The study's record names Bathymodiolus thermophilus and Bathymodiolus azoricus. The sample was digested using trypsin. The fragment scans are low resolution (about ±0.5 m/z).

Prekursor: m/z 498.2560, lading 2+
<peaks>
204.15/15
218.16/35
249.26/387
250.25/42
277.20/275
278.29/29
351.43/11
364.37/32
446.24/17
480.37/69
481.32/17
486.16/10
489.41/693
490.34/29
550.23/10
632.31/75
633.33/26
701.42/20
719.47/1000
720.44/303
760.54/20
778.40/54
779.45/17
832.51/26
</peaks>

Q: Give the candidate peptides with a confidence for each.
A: YLSGELDAK
Reliability: 0.99
Next best: none found

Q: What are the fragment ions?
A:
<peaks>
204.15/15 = none
218.16/35 = y2
249.26/387 = a2
250.25/42 = none
277.20/275 = b2
278.29/29 = none
351.43/11 = none
364.37/32 = b3
446.24/17 = none
480.37/69 = none
481.32/17 = none
486.16/10 = none
489.41/693 = precursor-H2O^2
490.34/29 = none
550.23/10 = none
632.31/75 = y6
633.33/26 = y6 13C
701.42/20 = y7-H2O
719.47/1000 = y7
720.44/303 = y7 13C
760.54/20 = none
778.40/54 = b7
779.45/17 = b7 13C
832.51/26 = y8
</peaks>

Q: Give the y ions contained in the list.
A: y2, y6, y7 and y8.

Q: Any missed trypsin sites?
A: None.

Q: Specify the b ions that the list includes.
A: b2, b3 and b7.

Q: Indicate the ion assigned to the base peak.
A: m/z 719.47, ion y7, the last 7 residues (SGELDAK), charge 1+.